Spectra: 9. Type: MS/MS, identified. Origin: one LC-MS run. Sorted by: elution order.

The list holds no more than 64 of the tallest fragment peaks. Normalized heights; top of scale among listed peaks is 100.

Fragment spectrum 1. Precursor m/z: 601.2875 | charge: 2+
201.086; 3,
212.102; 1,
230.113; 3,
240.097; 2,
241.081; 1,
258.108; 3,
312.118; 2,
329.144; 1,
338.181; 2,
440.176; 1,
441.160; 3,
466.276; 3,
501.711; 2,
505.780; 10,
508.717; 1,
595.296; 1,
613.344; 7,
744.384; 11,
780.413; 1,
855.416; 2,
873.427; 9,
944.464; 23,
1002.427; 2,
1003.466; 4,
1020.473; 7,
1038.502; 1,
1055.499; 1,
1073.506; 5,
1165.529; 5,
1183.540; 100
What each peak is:
201.086 int EA
230.113 a(2)
240.097 b(2)-H2O
241.081 b(2)-NH3
258.108 b(2)
312.118 b(3)-NH3
329.144 b(3)
338.181 y(2)
440.176 b(4)-H2O
441.160 b(4)-NH3
466.276 y(3)
613.344 y(4)
744.384 y(5)
855.416 y(6)-H2O
873.427 y(6)
944.464 y(7)
1003.466 b(8)-NH3
1055.499 y(8)-H2O
1073.506 y(8)
Match: QEAEMFKRY
P(correct): 99%

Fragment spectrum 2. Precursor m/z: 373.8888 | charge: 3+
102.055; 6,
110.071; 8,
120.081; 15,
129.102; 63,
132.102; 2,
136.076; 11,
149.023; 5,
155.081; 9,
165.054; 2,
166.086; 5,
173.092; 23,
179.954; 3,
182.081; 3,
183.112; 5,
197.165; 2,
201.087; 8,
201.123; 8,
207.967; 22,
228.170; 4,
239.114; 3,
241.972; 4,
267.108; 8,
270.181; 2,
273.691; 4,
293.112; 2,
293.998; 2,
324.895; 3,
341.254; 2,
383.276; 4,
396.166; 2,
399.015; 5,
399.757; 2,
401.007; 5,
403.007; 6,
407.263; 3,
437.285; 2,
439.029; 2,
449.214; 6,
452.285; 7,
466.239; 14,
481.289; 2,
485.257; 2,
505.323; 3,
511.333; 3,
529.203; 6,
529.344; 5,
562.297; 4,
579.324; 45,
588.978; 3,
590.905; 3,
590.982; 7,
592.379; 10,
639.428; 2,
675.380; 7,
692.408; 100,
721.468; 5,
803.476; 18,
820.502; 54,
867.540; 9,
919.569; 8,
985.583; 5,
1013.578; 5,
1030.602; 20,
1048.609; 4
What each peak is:
102.055 Imm-E
136.076 Imm-Y
173.092 a(2)
182.081 y(1)
201.087 b(2)
228.170 int VK
293.112 y(2)-NH3
341.254 int VKL
383.276 int LLR
449.214 y(3)-NH3
466.239 y(3)
511.333 int LLRQ
562.297 y(4)-NH3
579.324 y(4)
675.380 y(5)-NH3
692.408 y(5)
803.476 y(6)-NH3
820.502 y(6)
919.569 y(7)
1030.602 y(8)-H2O
1048.609 y(8)
Match: AEVKLLRQY
P(correct): 99%

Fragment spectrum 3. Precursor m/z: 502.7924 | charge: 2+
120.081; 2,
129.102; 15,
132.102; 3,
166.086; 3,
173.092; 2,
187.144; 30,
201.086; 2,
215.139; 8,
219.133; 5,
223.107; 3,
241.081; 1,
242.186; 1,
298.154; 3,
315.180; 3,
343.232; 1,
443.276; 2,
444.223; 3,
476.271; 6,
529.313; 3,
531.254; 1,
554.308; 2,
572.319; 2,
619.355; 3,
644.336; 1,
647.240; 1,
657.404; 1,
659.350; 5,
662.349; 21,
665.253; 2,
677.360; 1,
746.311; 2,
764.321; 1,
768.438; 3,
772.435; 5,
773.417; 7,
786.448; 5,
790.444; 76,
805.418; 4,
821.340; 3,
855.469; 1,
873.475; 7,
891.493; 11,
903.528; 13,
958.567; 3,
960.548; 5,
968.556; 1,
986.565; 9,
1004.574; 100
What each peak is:
132.102 y(1)
187.144 a(2)
215.139 b(2)
219.133 y(2)
242.186 int LK
315.180 int KW
343.232 b(3)
443.276 int KWK
444.223 int WKE
476.271 y(4)
529.313 b(4)
531.254 int WKES
572.319 int KWKE
644.336 y(5)-H2O
657.404 b(5)
662.349 y(5)
768.438 b(6)-H2O
772.435 y(6)-H2O
773.417 y(6)-NH3
786.448 b(6)
790.444 y(6)
855.469 b(7)-H2O
873.475 b(7)
903.528 y(7)
1004.574 precursor
Match: TLKWKESL
P(correct): 99%

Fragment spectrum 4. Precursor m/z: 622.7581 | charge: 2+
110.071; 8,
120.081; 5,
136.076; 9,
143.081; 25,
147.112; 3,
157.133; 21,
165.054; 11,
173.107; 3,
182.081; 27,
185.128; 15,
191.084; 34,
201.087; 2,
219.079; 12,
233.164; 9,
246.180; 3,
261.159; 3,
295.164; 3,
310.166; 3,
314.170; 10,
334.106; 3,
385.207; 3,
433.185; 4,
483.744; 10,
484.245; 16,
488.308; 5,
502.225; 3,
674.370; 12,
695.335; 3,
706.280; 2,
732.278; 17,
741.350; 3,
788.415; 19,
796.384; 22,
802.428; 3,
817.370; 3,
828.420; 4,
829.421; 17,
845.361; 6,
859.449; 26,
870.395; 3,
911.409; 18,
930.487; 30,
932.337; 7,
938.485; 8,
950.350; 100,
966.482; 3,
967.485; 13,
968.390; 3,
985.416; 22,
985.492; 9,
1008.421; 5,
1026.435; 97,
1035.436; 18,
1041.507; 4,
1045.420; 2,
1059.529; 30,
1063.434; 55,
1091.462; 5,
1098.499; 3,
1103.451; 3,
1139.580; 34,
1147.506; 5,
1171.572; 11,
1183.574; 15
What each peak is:
136.076 Imm-Y
182.081 y(1)
191.084 a(2)
219.079 b(2)
295.164 y(2)
334.106 b(3)
502.225 int DTRE
695.335 y(5)
706.280 b(6)
796.384 y(6)
911.409 y(7)
932.337 b(8)-H2O
950.350 b(8)
1008.421 y(8)-H2O
1026.435 y(8)
1035.436 a(9)
1045.420 b(9)-H2O
1063.434 b(9)
Match: SMDDTREDIY
P(correct): 99%
Another precursor seems to contribute: FLDESRSTQY/2 at m/z 623.29, with b(2) 261.159, y(6) 741.350, y(7) 870.395, y(8) 985.416, y(9) 1098.499

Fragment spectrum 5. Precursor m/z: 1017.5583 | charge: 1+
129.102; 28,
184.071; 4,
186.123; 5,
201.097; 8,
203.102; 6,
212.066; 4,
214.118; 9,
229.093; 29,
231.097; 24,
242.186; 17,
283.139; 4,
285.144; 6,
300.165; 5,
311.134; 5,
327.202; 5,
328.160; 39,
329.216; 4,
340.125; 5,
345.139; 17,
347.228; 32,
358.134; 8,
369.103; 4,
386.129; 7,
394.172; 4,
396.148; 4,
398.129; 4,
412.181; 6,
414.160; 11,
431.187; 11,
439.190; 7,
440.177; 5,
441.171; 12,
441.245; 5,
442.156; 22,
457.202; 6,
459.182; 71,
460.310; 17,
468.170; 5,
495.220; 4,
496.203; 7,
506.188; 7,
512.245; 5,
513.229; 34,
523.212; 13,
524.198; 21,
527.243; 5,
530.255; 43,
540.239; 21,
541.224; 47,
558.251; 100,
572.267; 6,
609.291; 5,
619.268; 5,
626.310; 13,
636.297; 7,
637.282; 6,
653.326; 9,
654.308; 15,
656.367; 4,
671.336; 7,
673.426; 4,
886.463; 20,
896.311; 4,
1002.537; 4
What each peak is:
186.123 int NV-CO
201.097 int NN-CO
203.102 a(2)
214.118 int NV
229.093 int NN
231.097 b(2)
242.186 int IK
327.202 int NVI
328.160 int NNV
329.216 y(3)-H2O
340.125 int ENN-H2O
345.139 b(3)
347.228 y(3)
358.134 int ENN
431.187 a(4)
441.171 b(4)-H2O
441.245 int NNVI
442.156 b(4)-NH3
457.202 int ENNV
459.182 b(4)
460.310 y(4)
530.255 a(5)
540.239 b(5)-H2O
541.224 b(5)-NH3
558.251 b(5)
653.326 b(6)-H2O
654.308 b(6)-NH3
671.336 b(6)
673.426 y(6)
886.463 b(8)
Match: TENNVIKSL
P(correct): 99%

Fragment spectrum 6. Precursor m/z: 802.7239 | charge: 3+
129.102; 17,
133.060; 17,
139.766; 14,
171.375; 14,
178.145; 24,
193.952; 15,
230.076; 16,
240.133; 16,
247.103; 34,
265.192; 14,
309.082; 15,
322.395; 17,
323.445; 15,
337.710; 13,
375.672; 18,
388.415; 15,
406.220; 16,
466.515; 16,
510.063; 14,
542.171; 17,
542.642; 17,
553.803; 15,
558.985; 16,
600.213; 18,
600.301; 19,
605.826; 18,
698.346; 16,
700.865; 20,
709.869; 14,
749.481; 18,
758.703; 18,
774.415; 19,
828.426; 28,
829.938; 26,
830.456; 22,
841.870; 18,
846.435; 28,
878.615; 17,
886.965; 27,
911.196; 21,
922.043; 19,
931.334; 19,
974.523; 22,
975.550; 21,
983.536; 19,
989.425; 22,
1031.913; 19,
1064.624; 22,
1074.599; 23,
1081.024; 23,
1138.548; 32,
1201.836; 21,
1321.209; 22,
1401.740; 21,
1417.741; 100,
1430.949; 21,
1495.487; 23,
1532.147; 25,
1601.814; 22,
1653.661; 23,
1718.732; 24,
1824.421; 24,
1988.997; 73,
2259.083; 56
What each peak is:
133.060 y(1)
230.076 y(2)-NH3
240.133 b(2)-H2O
247.103 y(2)
600.301 b(6)
700.865 b(13)-NH3++
828.426 b(8)-H2O
829.938 b(15)++
846.435 b(8)
886.965 b(16)++
974.523 b(9)
989.425 y(9)
1417.741 b(13)
1988.997 b(18)
2259.083 y(21)-H2O
Match: EKGDVAFVKDQTVIQNTDGNNN
P(correct): 90%

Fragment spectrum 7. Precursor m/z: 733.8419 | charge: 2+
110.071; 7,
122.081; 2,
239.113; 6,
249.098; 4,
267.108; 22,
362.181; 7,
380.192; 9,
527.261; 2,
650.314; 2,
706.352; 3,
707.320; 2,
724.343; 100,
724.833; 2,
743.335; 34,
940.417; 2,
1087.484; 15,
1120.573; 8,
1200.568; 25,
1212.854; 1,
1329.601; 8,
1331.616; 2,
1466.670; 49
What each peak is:
110.071 Imm-H
239.113 a(2)
249.098 b(2)-H2O
267.108 b(2)
362.181 b(3)-H2O
380.192 b(3)
527.261 b(4)
707.320 y(6)-NH3
724.343 y(6)
724.833 precursor-H2O++
743.335 b(6)
940.417 y(8)
1087.484 y(9)
1200.568 y(10)
1329.601 y(11)
1466.670 precursor
Match: HEIFTDPRTMGY
P(correct): 90%

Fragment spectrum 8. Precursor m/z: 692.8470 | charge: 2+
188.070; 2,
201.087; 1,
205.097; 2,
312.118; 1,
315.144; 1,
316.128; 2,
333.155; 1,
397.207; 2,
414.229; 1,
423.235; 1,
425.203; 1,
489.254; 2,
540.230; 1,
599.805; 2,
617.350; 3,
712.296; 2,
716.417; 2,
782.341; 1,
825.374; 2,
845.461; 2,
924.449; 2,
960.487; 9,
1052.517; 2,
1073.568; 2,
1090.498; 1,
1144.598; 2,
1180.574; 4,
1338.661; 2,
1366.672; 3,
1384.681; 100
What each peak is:
205.097 y(1)
312.118 b(3)
315.144 y(2)-H2O
316.128 y(2)-NH3
333.155 y(2)
397.207 a(4)
414.229 y(6)-H2O++
423.235 y(6)++
425.203 b(4)
489.254 y(3)
540.230 b(5)
617.350 y(4)
716.417 y(5)
845.461 y(6)
960.487 y(7)
1073.568 y(8)
1144.598 y(9)
1384.681 precursor
Match: (pyro)-QEAIDEVKRQW
P(correct): 99%

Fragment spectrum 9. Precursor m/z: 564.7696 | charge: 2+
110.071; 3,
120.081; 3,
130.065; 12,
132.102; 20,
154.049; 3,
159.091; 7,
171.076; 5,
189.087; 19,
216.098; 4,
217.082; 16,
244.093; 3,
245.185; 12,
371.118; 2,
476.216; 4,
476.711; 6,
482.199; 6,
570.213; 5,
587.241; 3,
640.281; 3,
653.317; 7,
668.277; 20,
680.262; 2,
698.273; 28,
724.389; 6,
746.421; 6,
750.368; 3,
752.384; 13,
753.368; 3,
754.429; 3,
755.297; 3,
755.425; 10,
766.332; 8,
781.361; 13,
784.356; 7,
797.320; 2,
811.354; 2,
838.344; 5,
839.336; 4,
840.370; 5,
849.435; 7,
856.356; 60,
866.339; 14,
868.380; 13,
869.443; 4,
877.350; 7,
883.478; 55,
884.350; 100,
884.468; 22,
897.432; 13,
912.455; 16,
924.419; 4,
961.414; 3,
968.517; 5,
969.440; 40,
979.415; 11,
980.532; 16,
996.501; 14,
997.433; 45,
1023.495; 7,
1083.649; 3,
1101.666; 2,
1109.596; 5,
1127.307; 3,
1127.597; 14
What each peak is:
110.071 Imm-H
132.102 y(1)
159.091 Imm-W
189.087 a(2)
217.082 b(2)
245.185 y(2)
482.199 int SEHQ
570.213 b(5)
680.262 b(6)-H2O
698.273 b(6)
856.356 a(7)
866.339 b(7)-H2O
884.350 b(7)
912.455 y(7)
969.440 a(8)
997.433 b(8)
1023.495 y(8)-H2O
Match: SESEHQWLL
P(correct): 99%

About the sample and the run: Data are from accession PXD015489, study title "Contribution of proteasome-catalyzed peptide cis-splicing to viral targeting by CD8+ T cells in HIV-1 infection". Taxonomy: Homo sapiens. Cells lysed, HLA-I complexes immunoprecipitated with W6/32, peptides acid-eluted, RP-HPLC fractionated (odd/even pools without beta2-microglobulin), label-free LC-MS/MS on Orbitrap Fusion Lumos with de novo sequencing. Experimental condition: strain: C8166; material: T cell line cells; treatment: HIV-1 IIIB infection; extract: HLA class I-bound peptides (W6/32 immunoprecipitation). Protease treatment was omitted before the peptides were measured. The mass spectrometer used for acquisition was Orbitrap Fusion Lumos.